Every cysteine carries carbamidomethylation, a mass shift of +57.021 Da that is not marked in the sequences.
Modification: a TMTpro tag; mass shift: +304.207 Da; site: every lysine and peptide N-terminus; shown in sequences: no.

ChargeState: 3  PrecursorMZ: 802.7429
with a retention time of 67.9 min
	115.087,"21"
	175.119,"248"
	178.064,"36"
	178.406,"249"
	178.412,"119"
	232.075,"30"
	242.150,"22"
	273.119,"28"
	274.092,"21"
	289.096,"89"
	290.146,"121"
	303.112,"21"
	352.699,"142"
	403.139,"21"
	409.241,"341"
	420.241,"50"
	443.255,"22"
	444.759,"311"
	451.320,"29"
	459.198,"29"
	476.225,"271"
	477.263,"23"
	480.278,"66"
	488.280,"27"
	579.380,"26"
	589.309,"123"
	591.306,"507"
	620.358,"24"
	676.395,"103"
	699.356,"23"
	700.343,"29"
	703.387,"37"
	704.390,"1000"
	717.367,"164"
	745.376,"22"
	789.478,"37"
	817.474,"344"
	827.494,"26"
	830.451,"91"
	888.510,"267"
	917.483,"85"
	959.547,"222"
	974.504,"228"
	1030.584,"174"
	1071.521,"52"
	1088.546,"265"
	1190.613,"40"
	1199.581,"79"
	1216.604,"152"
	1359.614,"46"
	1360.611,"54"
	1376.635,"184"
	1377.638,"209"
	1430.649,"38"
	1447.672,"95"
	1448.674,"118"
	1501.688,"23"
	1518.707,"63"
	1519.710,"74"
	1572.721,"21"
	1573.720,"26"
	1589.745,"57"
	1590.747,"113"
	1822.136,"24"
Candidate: DGNLIAAACQNGSIQIWDR [secure, 99%]
Modified residues: only the fixed ones
Elemental formula: C96[13C]7H165N29[15N]2O33S
Theoretical neutral mass: 2405.2082 Da
Error: -0.6 ppm
Bond coverage: 18 of 18
Protein: WD repeat-containing protein 70 (WDR70, Q9NW82)
Protein positions: 343-361
Protein's organism: Homo sapiens
Measured neutral mass: 2405.207 Da
Stretches of unproven order: none
What each peak is: 175.119 (y1), 232.075 (internal AC), 242.150 (internal IQ), 273.119 (y2-NH3), 289.096 (internal CQ), 290.146 (y2), 303.112 (internal AAC), 403.139 (internal CQN), 420.241 (b1), 459.198 (y3-NH3), 476.225 (y3), 477.263 (b2), 589.309 (y4), 591.306 (b3), 676.395 (a4), 699.356 (y5-H2O), 700.343 (y5-NH3), 704.390 (b4), 717.367 (y5), 789.478 (a5), 817.474 (b5), 830.451 (y6), 888.510 (b6), 917.483 (y7), 959.547 (b7), 974.504 (y8), 1030.584 (b8), 1071.521 (y9-NH3), 1088.546 (y9), 1190.613 (b9), 1199.581 (y10-NH3), 1216.604 (y10), 1359.614 (y11-NH3), 1360.611 (y11-NH3 13C), 1376.635 (y11), 1377.638 (y11 13C), 1430.649 (y12-NH3), 1447.672 (y12), 1448.674 (y12 13C), 1501.688 (y13-NH3), 1518.707 (y13), 1519.710 (y13 13C), 1572.721 (y14-NH3), 1573.720 (y14-NH3 13C), 1589.745 (y14)

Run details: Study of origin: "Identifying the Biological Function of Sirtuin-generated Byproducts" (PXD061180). Sample: Homo sapiens. Sample conditions: strain: HCT116; material: cell lysate; extract: soluble fraction after 48-58 °C heat gradient; multiplexed treatments: water control, O-acetyl-ADP-ribose, ADP-ribose, nicotinamide, NAD, AMP (1 mM each). Proteolytic enzyme: trypsin. Instrument: Orbitrap Fusion Lumos, HCD.